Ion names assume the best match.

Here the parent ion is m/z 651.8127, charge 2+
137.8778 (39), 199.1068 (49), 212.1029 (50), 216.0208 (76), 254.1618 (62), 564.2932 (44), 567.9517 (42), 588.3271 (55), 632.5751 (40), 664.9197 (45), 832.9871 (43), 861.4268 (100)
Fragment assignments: {"y(6)+": 564.2932, "y(9)+ +PAE": 861.4268, "b(2)+ +TP": 199.1068}
Leading candidate: TPNEPAESGTATK
Chance of being right: 0.85
Chemical formula: C53H87N15O23; Matched intensity: 30%; Bonds covered: 3 of 12; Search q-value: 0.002; Peptide ends: one end was not made by the enzyme; Order taken from the database: T1-P2, N3-E4, P5-E7, S8-K13

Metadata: Trypsin shaving of the conidial surface of four Aspergillus species (A. fumigatus, A. fischeri, A. oerlinghausenensis, A. lentulus) in resting and swollen (4 h germinated) conidia. The aim is to find surface proteins unique to A. fumigatus. Three biological replicates per species. Experimental condition: material: conidial surface peptides (trypsin shaving); medium: potato dextrose agar. The digest was prepared with trypsin. The measurements were made on Q Exactive HF.